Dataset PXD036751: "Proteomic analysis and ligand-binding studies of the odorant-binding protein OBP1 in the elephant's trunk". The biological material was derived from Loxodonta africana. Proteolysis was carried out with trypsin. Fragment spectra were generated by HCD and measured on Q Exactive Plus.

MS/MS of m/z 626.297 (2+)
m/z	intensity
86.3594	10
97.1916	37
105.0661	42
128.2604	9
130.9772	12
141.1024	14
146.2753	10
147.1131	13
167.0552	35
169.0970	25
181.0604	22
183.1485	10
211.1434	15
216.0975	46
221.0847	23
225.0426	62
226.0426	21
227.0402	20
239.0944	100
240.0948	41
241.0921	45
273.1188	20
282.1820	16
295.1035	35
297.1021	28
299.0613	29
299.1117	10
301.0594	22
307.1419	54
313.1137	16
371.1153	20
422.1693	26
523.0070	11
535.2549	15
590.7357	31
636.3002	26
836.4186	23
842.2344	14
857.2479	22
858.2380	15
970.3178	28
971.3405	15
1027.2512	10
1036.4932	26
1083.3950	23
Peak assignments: y1 147.1131, y2 307.1419, y3 422.1693, y4 535.2549, y5 636.3002, y9 1036.4932, b2 216.0975, b3 273.1188
Assignment: SQGETLTIN[+0.9840]C[+57.0215]K
Confidence: 0.99
Other possibilities: -
Share of listed intensity explained: 20%
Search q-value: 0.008
Protein's organism: Loxodonta africana
Residues the ladder does not order: S1-Q2, E4-L6